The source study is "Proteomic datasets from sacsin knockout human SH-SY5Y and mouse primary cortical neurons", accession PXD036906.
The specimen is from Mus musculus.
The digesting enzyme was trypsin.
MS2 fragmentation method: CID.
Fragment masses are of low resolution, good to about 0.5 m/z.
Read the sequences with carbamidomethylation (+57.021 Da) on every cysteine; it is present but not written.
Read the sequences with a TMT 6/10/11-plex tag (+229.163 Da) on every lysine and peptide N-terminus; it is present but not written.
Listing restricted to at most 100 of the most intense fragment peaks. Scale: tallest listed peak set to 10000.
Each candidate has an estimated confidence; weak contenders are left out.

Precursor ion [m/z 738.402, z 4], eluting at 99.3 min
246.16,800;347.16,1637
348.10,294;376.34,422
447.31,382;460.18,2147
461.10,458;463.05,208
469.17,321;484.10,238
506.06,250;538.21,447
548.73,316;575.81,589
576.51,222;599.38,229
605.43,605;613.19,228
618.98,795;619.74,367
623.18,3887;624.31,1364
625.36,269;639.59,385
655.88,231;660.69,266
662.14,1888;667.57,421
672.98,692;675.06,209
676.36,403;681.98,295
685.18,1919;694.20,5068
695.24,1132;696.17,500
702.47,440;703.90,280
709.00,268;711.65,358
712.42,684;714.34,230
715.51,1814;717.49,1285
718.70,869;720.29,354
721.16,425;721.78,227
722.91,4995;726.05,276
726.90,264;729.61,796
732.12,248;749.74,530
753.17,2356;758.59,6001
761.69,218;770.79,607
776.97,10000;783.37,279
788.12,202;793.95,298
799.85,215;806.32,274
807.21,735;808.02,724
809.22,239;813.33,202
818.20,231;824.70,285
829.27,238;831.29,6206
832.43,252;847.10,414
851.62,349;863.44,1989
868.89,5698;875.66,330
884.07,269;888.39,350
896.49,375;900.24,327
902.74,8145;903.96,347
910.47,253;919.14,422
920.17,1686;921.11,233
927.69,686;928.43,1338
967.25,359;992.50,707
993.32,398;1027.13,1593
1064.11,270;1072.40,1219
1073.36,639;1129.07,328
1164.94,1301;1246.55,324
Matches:
#1 LILDSEEKEPLEECLAYLTAR: 99%
Elemental formula: C125[13C]8H218N28[15N]2O42S | Monoisotopic mass: 2949.5775 Da | Share of listed intensity explained: 27% | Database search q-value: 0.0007 | Organism: Mus musculus | Neutral mass: 2949.579 Da | Stretches of unproven order: L1-E9, P10-L11, E13-C14, A20-R21
Peak labels:
y2: 246.16
y3: 347.16
y4: 460.18
y4 isotope: 461.10
y5: 623.18
y5 isotope: 624.31
y6: 694.20
y6 isotope: 695.24
b9^2: 758.59
b11^2: 863.44
b12^2: 928.43
b14^2: 1072.40
b16^2: 1164.94